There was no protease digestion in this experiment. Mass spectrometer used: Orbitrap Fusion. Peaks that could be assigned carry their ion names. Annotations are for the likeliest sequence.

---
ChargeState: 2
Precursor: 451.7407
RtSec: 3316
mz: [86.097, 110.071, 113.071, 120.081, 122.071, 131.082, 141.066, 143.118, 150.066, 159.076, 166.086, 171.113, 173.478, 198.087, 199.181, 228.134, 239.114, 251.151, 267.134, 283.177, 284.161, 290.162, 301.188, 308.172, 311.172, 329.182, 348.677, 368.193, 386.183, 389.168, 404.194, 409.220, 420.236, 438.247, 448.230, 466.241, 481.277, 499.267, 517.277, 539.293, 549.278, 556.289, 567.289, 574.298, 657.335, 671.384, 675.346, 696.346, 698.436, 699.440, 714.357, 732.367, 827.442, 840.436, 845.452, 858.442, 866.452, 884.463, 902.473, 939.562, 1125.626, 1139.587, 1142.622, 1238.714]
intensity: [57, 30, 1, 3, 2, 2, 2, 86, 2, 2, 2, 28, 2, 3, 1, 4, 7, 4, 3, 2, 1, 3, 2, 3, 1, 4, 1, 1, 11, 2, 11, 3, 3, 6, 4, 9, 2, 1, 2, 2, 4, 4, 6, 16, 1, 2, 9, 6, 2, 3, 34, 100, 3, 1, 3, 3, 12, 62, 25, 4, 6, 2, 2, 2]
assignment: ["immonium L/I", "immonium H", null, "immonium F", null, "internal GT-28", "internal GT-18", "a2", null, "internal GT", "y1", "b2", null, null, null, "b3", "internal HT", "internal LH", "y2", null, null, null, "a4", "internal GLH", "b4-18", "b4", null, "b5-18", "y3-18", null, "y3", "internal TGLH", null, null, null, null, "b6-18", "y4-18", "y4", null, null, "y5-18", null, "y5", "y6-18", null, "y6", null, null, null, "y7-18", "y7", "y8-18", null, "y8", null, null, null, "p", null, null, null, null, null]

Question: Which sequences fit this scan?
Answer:
- GLGTGLHTF, 0.99

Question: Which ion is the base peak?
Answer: The ion y7 accounts for m/z 732.367: the last 7 residues (GTGLHTF), charge 1+.

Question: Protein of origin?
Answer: Vacuole membrane protein 1 (VMP1, Q96GC9), residues 126 to 134.

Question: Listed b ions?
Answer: b2, b3 and b4.

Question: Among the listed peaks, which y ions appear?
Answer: y1, y2, y3, y4, y5, y6, y7 and y8.